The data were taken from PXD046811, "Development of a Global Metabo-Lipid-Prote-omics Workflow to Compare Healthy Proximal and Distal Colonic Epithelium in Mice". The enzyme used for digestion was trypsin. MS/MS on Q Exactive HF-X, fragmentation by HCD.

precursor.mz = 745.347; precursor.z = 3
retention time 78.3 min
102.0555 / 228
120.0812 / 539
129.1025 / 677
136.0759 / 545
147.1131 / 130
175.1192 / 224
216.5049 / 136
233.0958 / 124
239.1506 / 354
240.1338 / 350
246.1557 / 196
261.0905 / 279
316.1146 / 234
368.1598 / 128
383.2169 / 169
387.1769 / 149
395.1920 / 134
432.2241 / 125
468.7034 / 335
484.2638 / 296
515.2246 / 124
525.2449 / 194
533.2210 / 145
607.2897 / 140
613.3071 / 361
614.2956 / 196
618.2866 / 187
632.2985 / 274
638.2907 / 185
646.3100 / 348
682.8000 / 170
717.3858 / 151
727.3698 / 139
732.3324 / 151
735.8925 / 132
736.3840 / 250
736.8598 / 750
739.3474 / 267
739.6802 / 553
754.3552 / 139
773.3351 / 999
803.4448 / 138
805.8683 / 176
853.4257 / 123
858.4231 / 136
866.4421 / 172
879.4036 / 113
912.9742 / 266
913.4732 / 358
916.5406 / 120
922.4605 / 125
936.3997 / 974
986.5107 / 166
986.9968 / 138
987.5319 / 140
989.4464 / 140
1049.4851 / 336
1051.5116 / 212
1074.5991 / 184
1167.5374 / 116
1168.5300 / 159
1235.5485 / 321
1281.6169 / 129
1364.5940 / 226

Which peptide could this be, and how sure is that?
QKGYFFVEGELYC(+57.02)ETHAR
Probability correct: 99%
Other contenders: none

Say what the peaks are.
[(773.3351, "y6"), (936.3997, "y7"), (739.6802, "prec-NH3+++"), (136.0759, "imm(Y)"), (120.0812, "imm(F)"), (613.3071, "y5"), (239.1506, "b2-H2O"), (240.1338, "b2-NH3"), (1049.4851, "y8"), (468.7034, "y7++"), (1235.5485, "y10"), (484.2638, "y4"), (739.3474, "prec-H2O+++"), (316.1146, "int EGE"), (102.0555, "imm(E)"), (1364.5940, "y11"), (175.1192, "y1"), (246.1557, "y2"), (525.2449, "y8++"), (805.8683, "y13++"), (682.8000, "y11++"), (383.2169, "y3"), (1168.5300, "b10-NH3"), (732.3324, "y12++"), (607.2897, "b5-NH3"), (989.4464, "y16++"), (754.3552, "b6-NH3"), (1281.6169, "b11-NH3"), (368.1598, "int GYF"), (853.4257, "b7-NH3"), (879.4036, "y14++")]